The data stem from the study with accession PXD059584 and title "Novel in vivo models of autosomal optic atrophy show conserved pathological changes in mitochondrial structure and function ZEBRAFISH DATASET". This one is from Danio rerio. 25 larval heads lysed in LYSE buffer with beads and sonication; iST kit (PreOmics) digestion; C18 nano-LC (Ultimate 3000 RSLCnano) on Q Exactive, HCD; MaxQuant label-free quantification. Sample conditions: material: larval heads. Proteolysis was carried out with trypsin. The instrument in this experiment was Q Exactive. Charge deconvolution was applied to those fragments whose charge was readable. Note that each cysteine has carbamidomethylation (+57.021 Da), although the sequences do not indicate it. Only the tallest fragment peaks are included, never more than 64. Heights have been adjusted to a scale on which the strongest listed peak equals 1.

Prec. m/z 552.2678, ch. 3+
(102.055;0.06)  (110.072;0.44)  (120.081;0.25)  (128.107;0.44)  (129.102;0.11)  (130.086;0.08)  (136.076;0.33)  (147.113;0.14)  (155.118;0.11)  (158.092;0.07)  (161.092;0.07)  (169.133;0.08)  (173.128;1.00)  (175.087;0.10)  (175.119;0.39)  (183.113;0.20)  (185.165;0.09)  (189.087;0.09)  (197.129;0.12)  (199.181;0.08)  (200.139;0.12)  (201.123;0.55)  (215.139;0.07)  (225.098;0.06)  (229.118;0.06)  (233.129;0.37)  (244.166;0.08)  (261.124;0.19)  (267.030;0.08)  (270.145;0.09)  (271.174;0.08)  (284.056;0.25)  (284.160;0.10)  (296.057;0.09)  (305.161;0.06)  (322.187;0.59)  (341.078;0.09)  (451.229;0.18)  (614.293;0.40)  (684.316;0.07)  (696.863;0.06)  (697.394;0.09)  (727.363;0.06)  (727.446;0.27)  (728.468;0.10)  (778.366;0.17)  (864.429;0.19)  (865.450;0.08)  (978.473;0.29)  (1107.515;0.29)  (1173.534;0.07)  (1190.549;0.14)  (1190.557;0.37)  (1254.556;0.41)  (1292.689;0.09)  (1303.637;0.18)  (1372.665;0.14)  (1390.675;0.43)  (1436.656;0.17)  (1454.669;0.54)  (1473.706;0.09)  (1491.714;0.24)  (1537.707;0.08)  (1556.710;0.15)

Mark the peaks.
y1 = 175.119 | y2 = 322.187 | y3 = 451.229 | y4 = 614.293 | y6 = 864.429 | y7 = 978.473 | y8 = 1107.515 | y9 = 1254.556 | y10++ = 684.316 | y11 = 1454.669 | y12++ = 778.366 | b2 = 201.123 | y1-NH3 = 158.092 | y2-NH3 = 305.161 | y9-CH4SO = 1190.557 | y10-CH4SO = 1303.637 | y11-CH4SO = 1390.675 | y11-H2O = 1436.656 | y12-CH4SO = 1491.714 | y12-H2O = 1537.707 | b2-H2O = 183.113 | b3-H2O = 270.145 | b7-CH4SO = 727.363 | a2 = 173.128 | int TS-CO = 161.092 | int TS = 189.087 | imm E = 102.055 | imm H = 110.072 | imm F = 120.081 | imm Y = 136.076

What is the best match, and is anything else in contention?
VTSLM[Oxidation]ENHLYEFR
Chance of being right: 99%

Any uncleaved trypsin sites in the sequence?
No site was missed.